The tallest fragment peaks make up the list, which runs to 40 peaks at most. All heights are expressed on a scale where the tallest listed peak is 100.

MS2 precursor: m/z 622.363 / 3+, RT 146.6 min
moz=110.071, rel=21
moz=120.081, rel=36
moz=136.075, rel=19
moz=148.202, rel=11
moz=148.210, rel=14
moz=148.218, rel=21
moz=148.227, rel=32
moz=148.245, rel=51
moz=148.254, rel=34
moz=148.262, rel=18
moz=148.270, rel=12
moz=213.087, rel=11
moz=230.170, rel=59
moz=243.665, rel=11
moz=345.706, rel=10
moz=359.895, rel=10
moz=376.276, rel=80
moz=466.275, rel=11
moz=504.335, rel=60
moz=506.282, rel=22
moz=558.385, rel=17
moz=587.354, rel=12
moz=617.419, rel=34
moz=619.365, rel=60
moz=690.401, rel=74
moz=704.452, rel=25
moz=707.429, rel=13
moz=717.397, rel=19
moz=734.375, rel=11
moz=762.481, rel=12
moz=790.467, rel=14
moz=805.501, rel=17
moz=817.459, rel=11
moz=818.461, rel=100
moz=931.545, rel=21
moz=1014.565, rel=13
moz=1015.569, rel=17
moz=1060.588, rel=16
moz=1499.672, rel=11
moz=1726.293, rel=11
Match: [TMT6plex]-EFLAQLETSLQK[TMT6plex]
Match probability: 99%
Alternatives: nothing close
Formula: C79[13C]8H143N17[15N]2O25 | Monoisotopic mass: 1864.0712 Da | Share of listed intensity explained: 59% | Backbone bonds with an ion: 10 of 11 | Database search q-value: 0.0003 | Protein match: Spectrin repeat containing nuclear envelope protein 2 (SYNE2, A0ABI7ZTI8) | Position in protein: 530-541 | Neutral mass: 1864.067 Da | Stretches of unproven order: E1-F2
Peak identities: 120.081 F immonium; 230.170 intact tag; 376.276 y1; 504.335 y2; 506.282 b2; 617.419 y3; 619.365 b3; 690.401 b4; 704.452 y4; 790.467 a5; 805.501 y5; 818.461 b5; 931.545 b6; 1060.588 b7

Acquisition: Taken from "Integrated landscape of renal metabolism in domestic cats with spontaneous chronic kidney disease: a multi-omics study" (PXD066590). Biological source: Felis catus. Sample details: material: kidney medulla. Protease used: trypsin. Instrument = Orbitrap Fusion Lumos.